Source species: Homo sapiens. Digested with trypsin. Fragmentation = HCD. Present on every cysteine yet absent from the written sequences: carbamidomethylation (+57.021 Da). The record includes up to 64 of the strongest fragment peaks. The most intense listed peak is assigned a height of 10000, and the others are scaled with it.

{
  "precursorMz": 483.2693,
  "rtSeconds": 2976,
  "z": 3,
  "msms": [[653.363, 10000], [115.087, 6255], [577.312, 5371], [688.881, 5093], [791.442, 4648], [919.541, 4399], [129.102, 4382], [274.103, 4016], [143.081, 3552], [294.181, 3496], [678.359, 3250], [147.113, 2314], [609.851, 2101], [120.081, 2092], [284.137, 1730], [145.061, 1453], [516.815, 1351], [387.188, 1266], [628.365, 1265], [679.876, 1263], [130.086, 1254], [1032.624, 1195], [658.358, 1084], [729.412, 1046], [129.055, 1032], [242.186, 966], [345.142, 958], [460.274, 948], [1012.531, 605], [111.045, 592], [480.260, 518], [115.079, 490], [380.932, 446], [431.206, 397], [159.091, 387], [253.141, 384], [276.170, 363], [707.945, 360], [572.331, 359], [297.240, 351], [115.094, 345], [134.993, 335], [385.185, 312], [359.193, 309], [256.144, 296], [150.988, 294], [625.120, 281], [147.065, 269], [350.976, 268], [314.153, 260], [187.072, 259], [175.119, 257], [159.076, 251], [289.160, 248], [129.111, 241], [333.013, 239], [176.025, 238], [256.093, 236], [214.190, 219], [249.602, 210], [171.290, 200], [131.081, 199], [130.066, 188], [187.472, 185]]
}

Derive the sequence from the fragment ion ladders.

The precursor ion (m/z 483.2693, charge 3+) has a neutral mass of 1446.786 Da.

The y series is read from the C-terminus and starts from water plus a proton (19.018):
y1 147.113: +128.095 = K
y2 294.181: +147.068 = F
y3 480.260: +186.079 = W
y4 577.312: +97.052 = P
y5 678.359: +101.047 = T
y6 791.442: +113.083 = L/I
y7 919.541: +128.099 = K
y8 1032.624: +113.083 = L/I
Going from the last y ion to the whole peptide (MH+): 415.17 = an open gap

Result: [415.17 Da]LKLTPWFK, incomplete where a mass is shown. L = Leu or Ile.

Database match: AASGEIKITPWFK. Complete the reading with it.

- AASGE: calculated 415.170, observed 415.17
Its calculated mass is 1446.787 Da, and the precursor gives 1446.786.

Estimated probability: 0.99
Explained peaks:
115.087: a2
120.081: immonium F
129.102: y1-H2O
130.086: y1-NH3
131.081: int AS-CO
143.081: b2
145.061: int SG
147.113: y1
159.076: int AS
159.091: immonium W
187.072: int GE
214.190: int IK-CO
242.186: int IK
256.093: int SGE-H2O
256.144: int PW-CO
274.103: int SGE
276.170: y2-H2O
284.137: int PW
289.160: y4^2+
294.181: y2
345.142: int ASGE
385.185: int TPW
387.188: int SGEI
431.206: int PWF
460.274: y7^2+
480.260: y3
516.815: y8^2+
572.331: y9-H2O^2+
577.312: y4
609.851: y10^2+
653.363: y11^2+
678.359: y5
679.876: y12-H2O^2+
688.881: y12^2+
791.442: y6
919.541: y7
1032.624: y8